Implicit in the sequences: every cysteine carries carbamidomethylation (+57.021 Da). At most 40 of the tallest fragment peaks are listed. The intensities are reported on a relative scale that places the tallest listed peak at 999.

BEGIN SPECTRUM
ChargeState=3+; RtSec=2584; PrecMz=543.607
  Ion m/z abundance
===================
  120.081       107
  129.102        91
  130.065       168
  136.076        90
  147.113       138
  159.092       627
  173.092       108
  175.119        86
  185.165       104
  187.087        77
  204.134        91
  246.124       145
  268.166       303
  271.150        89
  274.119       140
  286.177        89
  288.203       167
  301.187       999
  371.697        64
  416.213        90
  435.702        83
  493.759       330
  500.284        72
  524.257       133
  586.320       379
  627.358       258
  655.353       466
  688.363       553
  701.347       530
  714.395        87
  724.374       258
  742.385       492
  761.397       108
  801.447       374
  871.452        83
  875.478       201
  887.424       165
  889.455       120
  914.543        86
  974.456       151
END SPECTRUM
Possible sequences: {"NRPSSISWDGLDPGK": 0.99}
Calculated mass: 1627.7954 Da; Explained intensity: 63%; Cleavages seen: 9 of 14; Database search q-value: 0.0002; Protein match: Phosphatidylethanolamine-binding protein 1 (Pebp1, P70296); Position in protein: 48-62; Precursor neutral mass: 1627.799 Da; Specificity: one end was not made by the enzyme; Stretches of unproven order: N1-R2, P3-I6, G10-L11
Fragment annotation:
301.187,y3
159.092,immonium W
701.347,y7
742.385,b7
655.353,b6
586.320,y6
724.374,b7-H2O
627.358,a6
887.424,y8
974.456,y9
246.124,SW-CO internal
274.119,SW internal
147.113,y1
524.257,b5-H2O
129.102,y1-H2O
204.134,y2
416.213,y4
271.150,b2
714.395,a7
435.702,y8-NH3(2+)
371.697,b7(2+)

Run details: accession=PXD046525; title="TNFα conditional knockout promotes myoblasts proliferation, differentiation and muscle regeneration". Species sampled: Mus musculus. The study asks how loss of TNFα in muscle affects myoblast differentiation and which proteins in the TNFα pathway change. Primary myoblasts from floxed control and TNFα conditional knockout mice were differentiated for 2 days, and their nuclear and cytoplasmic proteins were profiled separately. Conditions of this sample: material: primary myoblasts; genotype: floxed control (Tnf flox); time: 2 days differentiation; extract: cytoplasmic protein fraction. Digestion protease: trypsin. Fragmentation by HCD; spectra measured on Orbitrap Exploris 480.